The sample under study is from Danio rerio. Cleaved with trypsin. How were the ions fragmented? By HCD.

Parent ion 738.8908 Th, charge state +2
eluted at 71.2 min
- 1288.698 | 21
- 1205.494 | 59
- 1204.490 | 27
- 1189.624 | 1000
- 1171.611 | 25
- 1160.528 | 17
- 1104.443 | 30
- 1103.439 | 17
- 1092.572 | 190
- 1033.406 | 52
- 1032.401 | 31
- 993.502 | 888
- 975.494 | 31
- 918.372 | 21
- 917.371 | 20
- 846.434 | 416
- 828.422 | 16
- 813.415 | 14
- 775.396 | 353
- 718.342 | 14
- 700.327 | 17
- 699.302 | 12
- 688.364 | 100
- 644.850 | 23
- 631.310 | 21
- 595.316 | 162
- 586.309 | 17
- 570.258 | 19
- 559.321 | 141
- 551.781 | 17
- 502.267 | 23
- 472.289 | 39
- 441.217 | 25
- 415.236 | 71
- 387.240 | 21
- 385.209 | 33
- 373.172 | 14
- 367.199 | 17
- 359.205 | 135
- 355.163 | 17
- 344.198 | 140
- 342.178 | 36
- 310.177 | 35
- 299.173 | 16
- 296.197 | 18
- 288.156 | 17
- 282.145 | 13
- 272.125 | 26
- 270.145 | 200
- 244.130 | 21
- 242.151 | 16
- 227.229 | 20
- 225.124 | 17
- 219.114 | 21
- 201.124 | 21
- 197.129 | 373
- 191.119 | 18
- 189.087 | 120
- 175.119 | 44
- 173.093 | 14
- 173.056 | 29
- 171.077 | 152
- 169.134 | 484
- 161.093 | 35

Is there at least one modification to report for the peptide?
No, none to report.

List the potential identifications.
STVPVFASESLPSR - 0.99

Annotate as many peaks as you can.
161.093 (a2+), 169.134 (int(VP-CO)), 171.077 (b2-H2O+), 175.119 (y1+), 189.087 (b2+), 191.119 (int(FA-CO)), 197.129 (int(VP)), 201.124 (int(TV)), 219.114 (int(FA)), 270.145 (b3-H2O+), 288.156 (b3+), 296.197 (int(VPV)), 342.178 (y3-NH3+), 344.198 (int(PVF)), 359.205 (y3+), 367.199 (b4-H2O+), 385.209 (b4+), 415.236 (int(PVFA)), 472.289 (y4+), 502.267 (int(PVFAS)), 559.321 (y5+), 586.309 (y11-H2O++), 595.316 (y11++), 631.310 (int(PVFASE)), 644.850 (y12++), 688.364 (y6+), 775.396 (y7+), 828.422 (y8-H2O+), 846.434 (y8+), 975.494 (y9-H2O+), 993.502 (y9+), 1092.572 (y10+), 1171.611 (y11-H2O+), 1189.624 (y11+), 1288.698 (y12+)

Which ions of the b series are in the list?
b2, b3 and b4.

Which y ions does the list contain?
y1, y3, y4, y5, y6, y7, y8, y9, y10, y11 and y12.

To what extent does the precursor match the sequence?
+3.4 ppm, based on a calculated m/z of 738.8883.

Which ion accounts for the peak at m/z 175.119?
The ion observed at m/z 175.119 is y1+. It represents the last residue (R), charge 1+.